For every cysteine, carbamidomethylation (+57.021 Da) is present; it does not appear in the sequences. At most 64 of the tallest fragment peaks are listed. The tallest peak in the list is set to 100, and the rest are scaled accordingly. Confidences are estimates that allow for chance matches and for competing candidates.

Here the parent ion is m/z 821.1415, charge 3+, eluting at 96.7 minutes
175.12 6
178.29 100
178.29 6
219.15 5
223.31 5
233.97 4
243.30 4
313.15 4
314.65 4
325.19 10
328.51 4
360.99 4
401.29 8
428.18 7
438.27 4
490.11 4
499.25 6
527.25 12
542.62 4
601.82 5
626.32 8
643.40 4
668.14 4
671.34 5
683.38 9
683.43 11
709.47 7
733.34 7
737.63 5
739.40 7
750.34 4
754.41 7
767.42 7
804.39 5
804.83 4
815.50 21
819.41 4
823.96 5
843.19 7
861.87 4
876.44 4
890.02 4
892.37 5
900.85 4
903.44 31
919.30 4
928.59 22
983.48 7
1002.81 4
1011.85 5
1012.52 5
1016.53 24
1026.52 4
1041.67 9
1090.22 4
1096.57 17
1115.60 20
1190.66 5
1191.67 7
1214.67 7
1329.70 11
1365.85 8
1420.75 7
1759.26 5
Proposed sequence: LEQQALAGGDLPVQILSDVILLR - fairly confident
PTMs: none
Chemical formula: C110H189N29O34
Calculated mass: 2460.3952 Da
Error: +3.0 ppm
Matched intensity: 28%
Measured neutral mass: 2460.403 Da
Order not shown by the fragments: L1-Q4, A5-L6, G8-D10, P12-Q14, S17-I20
Annotated peaks:
175.12 y1
401.29 y3
815.50 y7
928.59 y8
1041.67 y9
1365.85 y12
683.43 y12++
890.02 y17++
499.25 b4
683.38 b6
754.41 b7
983.48 b10
1096.57 b11
1420.75 b14
325.19 int. PVQ
438.27 int. LPVQ

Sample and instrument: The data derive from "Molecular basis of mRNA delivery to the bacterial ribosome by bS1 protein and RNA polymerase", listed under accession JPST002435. Species of origin: Escherichia coli. Experimental condition: fraction: peptide SEC fraction 6. Protease for the digest: trypsin. The mass spectrometer used was Orbitrap Fusion Lumos, with HCD as the fragmentation method.